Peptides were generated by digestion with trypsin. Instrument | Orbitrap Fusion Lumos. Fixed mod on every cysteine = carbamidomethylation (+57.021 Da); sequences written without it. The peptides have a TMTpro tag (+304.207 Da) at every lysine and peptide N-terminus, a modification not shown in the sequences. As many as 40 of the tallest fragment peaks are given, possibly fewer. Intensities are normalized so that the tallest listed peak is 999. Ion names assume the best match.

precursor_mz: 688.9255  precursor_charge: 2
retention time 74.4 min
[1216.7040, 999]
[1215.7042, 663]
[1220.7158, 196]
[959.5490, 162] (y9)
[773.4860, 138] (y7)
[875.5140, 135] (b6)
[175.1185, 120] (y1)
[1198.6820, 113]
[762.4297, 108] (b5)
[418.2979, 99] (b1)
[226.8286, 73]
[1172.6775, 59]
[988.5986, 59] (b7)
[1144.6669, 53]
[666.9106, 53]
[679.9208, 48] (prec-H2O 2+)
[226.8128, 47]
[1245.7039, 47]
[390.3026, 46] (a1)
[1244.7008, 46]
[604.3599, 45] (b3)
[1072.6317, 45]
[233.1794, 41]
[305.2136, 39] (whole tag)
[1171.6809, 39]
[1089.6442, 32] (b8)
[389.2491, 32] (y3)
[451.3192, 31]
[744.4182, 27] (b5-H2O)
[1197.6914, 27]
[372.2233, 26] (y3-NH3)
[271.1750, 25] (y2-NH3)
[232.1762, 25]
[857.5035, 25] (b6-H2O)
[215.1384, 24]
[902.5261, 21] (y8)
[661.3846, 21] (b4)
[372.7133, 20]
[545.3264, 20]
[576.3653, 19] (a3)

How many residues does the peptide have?
10 residues in total.

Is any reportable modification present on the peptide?
The answer is no.

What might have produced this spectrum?
LGEGTLITLR
Certainty: 99%